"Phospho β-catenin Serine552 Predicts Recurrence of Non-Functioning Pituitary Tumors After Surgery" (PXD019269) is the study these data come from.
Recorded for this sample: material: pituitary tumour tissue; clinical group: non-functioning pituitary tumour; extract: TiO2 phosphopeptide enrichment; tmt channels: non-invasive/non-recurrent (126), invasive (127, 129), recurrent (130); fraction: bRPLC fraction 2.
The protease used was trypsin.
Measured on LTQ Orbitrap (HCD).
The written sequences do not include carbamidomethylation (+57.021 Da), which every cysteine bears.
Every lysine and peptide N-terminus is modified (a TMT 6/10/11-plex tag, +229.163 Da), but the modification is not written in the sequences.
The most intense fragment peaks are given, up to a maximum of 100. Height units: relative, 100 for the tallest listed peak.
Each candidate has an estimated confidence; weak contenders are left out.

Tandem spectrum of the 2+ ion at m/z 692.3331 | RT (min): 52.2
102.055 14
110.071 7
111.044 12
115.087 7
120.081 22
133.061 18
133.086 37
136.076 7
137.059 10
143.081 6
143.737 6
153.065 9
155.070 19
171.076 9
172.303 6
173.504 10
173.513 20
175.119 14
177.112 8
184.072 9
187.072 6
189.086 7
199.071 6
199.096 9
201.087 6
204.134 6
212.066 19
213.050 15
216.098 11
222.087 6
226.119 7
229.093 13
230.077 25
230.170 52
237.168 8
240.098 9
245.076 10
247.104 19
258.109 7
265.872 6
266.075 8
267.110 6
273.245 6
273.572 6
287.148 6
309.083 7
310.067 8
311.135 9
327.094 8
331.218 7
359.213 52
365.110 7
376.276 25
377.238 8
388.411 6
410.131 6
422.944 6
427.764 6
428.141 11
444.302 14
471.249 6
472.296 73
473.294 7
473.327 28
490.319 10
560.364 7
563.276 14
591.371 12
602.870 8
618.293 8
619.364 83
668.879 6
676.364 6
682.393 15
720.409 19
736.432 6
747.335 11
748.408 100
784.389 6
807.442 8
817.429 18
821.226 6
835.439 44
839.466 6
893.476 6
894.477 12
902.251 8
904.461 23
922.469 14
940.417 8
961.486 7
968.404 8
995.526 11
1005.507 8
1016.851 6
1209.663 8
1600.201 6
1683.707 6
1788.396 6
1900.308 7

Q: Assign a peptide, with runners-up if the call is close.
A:
1. ELFESSTNNN 0.99

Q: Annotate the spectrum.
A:
- 102.055: imm(E)
- 120.081: imm(F)
- 133.061: y1
- 229.093: y2-H2O
- 230.077: y2-NH3
- 230.170: whole tag
- 247.104: y2
- 331.218: a1
- 359.213: b1
- 444.302: a2
- 472.296: b2
- 591.371: a3
- 619.364: b3
- 720.409: a4
- 748.408: b4
- 807.442: a5
- 817.429: b5-H2O
- 835.439: b5
- 894.477: a6
- 904.461: b6-H2O
- 922.469: b6
- 1005.507: b7-H2O

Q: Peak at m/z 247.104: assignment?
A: m/z 247.104 is y2: the last 2 residues (NN), charge 1+.

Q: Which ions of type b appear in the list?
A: b1, b2, b3, b4, b5 and b6.

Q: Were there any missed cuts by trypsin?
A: Count: 0.

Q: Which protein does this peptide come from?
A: Unconventional myosin-VI (MYO6, Q9UM54), residues 619 to 628.